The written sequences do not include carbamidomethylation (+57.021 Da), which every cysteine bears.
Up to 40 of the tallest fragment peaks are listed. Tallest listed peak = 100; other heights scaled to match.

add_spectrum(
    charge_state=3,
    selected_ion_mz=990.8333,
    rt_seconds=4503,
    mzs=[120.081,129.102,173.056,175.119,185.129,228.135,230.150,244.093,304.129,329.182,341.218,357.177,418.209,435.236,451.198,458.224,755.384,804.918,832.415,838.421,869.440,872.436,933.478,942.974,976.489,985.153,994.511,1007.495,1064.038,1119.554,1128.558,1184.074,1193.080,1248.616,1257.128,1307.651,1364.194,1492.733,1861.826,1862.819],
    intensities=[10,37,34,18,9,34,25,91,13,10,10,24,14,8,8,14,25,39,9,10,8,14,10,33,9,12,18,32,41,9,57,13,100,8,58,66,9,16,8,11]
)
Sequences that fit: {"[Carbamyl]-EALTKEELEFEVPFRDLGFNGAPYR": "secure, 99%"}
PTMs: carbamylation on the N-terminus
Elemental formula: C135H200N34O42
Monoisotopic mass: 2969.4559 Da
Precursor mass error: +7.4 ppm
Explained intensity: 83%
Bond coverage: 15 of 24
Source protein: FACT complex subunit SPT16 (SUPT16H, Q9Y5B9)
Identified fragments: [(120.081, "imm. F"), (173.056, "b1"), (175.119, "y1"), (185.129, "int(AL)"), (230.150, "int(TK)"), (244.093, "b2"), (329.182, "a3"), (357.177, "b3"), (418.209, "y3-NH3"), (435.236, "y3"), (458.224, "b4"), (755.384, "y13 2+"), (804.918, "y14 2+"), (869.440, "y15 2+"), (933.478, "y24 3+"), (942.974, "y16 2+"), (985.153, "parent-NH3 3+"), (994.511, "y9"), (1007.495, "y17 2+"), (1064.038, "y18 2+"), (1119.554, "y19-H2O 2+"), (1128.558, "y19 2+"), (1184.074, "y20-H2O 2+"), (1193.080, "y20 2+"), (1248.616, "y11-NH3"), (1257.128, "y21 2+"), (1307.651, "y22 2+"), (1364.194, "y23 2+"), (1492.733, "y13-NH3")]

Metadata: Taxon: Homo sapiens. Sample details: clinical group: histologically normal; time: adult; material: natural killer cells; extract: basic reversed-phase peptide fractionation; method: basic reversed-phase fractionation, LTQ Orbitrap Elite; fraction: 17. Frag. method: HCD.